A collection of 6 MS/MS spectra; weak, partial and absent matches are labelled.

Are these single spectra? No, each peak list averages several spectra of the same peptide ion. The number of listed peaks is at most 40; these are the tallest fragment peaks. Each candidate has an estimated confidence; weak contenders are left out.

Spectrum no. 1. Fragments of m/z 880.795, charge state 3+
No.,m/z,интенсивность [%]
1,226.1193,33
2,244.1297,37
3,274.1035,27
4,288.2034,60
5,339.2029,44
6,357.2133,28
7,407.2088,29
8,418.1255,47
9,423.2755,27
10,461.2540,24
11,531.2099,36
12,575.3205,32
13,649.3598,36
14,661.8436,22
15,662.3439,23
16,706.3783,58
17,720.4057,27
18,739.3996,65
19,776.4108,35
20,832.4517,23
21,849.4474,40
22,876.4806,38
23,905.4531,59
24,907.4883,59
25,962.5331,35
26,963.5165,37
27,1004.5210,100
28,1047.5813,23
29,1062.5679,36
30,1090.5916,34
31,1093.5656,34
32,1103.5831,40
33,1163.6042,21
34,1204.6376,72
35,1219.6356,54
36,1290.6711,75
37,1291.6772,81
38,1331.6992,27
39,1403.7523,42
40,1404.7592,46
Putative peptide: VPLSN(deam)DIPAWQTLTVVEQQLTMR
P(correct): 60%
Runners-up: VPLSNDIPAWQ(deam)TLTVVEQQLTMR (30%)
The fragments leave the site open.
Organism: Escherichia coli
Peaks accounted for (best match): y3+ at 407.2088; y6+ at 776.4108; y7+ at 905.4531; y8+ at 1004.5210; y9+ at 1103.5831; y10+ at 1204.6376

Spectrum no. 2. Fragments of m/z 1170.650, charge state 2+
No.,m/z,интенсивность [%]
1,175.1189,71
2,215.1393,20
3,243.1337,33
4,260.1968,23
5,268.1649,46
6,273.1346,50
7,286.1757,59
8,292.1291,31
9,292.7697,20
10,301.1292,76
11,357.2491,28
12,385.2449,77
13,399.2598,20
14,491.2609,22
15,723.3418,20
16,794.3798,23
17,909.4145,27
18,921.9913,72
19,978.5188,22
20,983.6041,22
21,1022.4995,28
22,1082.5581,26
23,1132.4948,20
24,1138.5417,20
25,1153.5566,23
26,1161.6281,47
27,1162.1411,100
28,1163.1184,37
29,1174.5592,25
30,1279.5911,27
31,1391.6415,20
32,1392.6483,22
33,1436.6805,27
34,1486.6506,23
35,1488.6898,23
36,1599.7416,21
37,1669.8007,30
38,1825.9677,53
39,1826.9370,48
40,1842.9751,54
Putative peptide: VSVVIPVYNEQESLPELIRR
P(correct): 90%
Organism: Escherichia coli | Stretches of unproven order: V1-V3, P6-E12, S13-R19
Peaks accounted for: y1+ at 175.1189; EL-CO internal at 215.1393; EL internal at 243.1337; b3-H2O+ at 268.1649; b3+ at 286.1757; a4+ at 357.2491; b4+ at 385.2449; SVVI internal at 399.2598; y15++ at 921.9913; y8+ at 983.6041; prec-NH3++ at 1162.1411; y15+ at 1842.9751

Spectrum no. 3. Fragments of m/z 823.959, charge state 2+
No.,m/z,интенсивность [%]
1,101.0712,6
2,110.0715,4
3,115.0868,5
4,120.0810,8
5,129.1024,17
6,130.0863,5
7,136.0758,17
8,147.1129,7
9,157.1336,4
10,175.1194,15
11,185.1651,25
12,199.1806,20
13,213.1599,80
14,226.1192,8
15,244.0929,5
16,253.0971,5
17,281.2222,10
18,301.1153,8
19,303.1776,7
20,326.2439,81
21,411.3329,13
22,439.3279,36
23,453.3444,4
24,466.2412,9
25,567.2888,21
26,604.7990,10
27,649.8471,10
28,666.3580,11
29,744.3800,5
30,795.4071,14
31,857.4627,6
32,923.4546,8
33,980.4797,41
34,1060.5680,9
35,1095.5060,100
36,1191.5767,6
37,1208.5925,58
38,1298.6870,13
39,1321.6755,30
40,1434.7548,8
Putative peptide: VLILIDGQEVTYQR
P(correct): 99%
Stretches of unproven order: V1-L2
Peaks accounted for: immonium Q at 101.0712; immonium Y at 136.0758; y1+ at 175.1194; a2+ at 185.1651; b2+ at 213.1599; DGQ internal at 301.1153; y2+ at 303.1776; b3+ at 326.2439; a4+ at 411.3329; b4+ at 439.3279; LILI internal at 453.3444; y3+ at 466.2412; y4+ at 567.2888; y10++ at 604.7990; y5+ at 666.3580; y6+ at 795.4071; y7+ at 923.4546; y8+ at 980.4797; y9+ at 1095.5060; y10+ at 1208.5925; y11+ at 1321.6755; y12+ at 1434.7548

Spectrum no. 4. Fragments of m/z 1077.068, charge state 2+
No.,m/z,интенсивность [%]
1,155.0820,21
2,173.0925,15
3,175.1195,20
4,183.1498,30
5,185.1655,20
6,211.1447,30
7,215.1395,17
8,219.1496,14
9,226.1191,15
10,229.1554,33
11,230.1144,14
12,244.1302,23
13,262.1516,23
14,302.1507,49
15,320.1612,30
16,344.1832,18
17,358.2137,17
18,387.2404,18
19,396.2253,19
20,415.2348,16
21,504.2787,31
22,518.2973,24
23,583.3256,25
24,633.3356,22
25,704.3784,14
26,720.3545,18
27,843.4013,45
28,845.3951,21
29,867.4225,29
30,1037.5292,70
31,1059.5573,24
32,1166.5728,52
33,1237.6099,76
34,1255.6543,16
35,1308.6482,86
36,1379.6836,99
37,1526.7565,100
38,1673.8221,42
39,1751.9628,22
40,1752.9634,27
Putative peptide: VIGPLFFAAAEGLFTDLESR
P(correct): 99%
Organism: Escherichia coli | Stretches of unproven order: V1-L5, G12-L13, T15-D16, L17-E18
Peaks accounted for: GP internal at 155.0820; y1+ at 175.1195; PL-CO internal at 183.1498; a2+ at 185.1655; PL internal at 211.1447; y2+ at 262.1516; PLF internal at 358.2137; GPLF internal at 415.2348; y4+ at 504.2787; y6+ at 720.3545; y7+ at 867.4225; y9+ at 1037.5292; y10+ at 1166.5728; y11+ at 1237.6099; y12+ at 1308.6482; y13+ at 1379.6836; y14+ at 1526.7565; y15+ at 1673.8221

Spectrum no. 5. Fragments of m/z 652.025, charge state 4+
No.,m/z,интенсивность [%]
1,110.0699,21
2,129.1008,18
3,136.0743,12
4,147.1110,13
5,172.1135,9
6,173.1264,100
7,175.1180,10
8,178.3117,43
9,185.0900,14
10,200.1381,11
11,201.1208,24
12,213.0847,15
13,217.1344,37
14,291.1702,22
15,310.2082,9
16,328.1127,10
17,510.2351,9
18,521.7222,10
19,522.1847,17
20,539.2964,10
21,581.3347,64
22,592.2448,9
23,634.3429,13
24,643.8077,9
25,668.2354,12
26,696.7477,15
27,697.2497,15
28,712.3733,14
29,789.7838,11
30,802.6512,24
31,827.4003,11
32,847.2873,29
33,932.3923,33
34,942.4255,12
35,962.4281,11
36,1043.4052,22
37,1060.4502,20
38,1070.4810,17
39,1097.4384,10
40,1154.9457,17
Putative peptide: TVPDN(deam)GNYEHDYEGADDMPSHIK
P(correct): 75%
Runners-up: TVPDNGN(deam)YEHDYEGADDMPSHIK (15%)
The fragments leave the site open.
Organism: Escherichia coli
Peaks accounted for (best match): immonium H at 110.0699; y1-H2O+ at 129.1008; immonium Y at 136.0743; y1+ at 147.1110; a2+ at 173.1264; PS internal at 185.0900; b2+ at 201.1208; PD internal at 213.0847; y5++ at 291.1702; PDN(deam) internal at 328.1127; y5+ at 581.3347; y6+ at 712.3733; y7+ at 827.4003; y8+ at 942.4255; y10+ at 1070.4810

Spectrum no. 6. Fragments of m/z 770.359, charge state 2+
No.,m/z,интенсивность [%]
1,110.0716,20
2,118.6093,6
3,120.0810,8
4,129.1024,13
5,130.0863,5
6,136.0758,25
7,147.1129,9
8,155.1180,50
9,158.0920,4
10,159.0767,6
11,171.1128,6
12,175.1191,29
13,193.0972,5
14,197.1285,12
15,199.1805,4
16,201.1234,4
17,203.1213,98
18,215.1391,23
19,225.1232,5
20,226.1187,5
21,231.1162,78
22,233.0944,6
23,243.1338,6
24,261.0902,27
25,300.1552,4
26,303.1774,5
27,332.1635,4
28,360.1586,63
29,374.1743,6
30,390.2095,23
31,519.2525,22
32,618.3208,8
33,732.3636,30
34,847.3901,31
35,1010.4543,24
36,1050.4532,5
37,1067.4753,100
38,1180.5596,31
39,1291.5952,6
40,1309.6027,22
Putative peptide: VMEIGYDNVESQR
P(correct): 99%
Organism: Escherichia coli | Stretches of unproven order: V1-M2
Peaks accounted for: immonium Y at 136.0758; y1-NH3+ at 158.0920; IG internal at 171.1128; y1+ at 175.1191; a2+ at 203.1213; EI-CO internal at 215.1391; EI-H2O internal at 225.1232; b2+ at 231.1162; ME-CO internal at 233.0944; EI internal at 243.1338; ME internal at 261.0902; EIG internal at 300.1552; y2+ at 303.1774; a3+ at 332.1635; b3+ at 360.1586; MEI internal at 374.1743; y3+ at 390.2095; y4+ at 519.2525; y5+ at 618.3208; y6+ at 732.3636; y7+ at 847.3901; y8+ at 1010.4543; y9-NH3+ at 1050.4532; y9+ at 1067.4753; y10+ at 1180.5596; y11-H2O+ at 1291.5952; y11+ at 1309.6027

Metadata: The sample was taken from Escherichia coli. Peptides were fragmented with HCD.